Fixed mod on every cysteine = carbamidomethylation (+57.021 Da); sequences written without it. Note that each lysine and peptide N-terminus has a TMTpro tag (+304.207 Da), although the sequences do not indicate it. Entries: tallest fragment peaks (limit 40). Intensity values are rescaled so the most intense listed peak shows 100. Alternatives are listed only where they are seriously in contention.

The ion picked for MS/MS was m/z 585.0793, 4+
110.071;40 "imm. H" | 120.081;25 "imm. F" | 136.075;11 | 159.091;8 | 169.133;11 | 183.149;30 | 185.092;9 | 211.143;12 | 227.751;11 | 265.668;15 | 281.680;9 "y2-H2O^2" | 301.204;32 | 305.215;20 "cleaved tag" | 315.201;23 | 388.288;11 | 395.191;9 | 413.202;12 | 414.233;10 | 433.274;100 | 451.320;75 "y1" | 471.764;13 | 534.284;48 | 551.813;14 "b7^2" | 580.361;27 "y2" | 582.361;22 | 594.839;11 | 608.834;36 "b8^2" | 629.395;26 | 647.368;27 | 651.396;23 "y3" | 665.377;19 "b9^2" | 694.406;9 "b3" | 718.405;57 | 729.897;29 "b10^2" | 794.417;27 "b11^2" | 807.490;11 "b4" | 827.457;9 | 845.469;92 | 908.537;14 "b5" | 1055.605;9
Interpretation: ELFLTHGNLEEVAEK
Posterior probability: 99%
Mods: only the fixed ones | Calculated monoisotopic mass: 2336.2873 Da | Precursor error: +0.3 ppm | Matched intensity: 38% | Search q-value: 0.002 | Taxon: Homo sapiens | Residues the ladder does not order: E1-F3, H6-G7

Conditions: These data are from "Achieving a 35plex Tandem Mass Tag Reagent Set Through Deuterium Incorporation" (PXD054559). This one is from Homo sapiens. Experimental condition: material: cells. The proteins were cleaved with trypsin. Frag. method: HCD.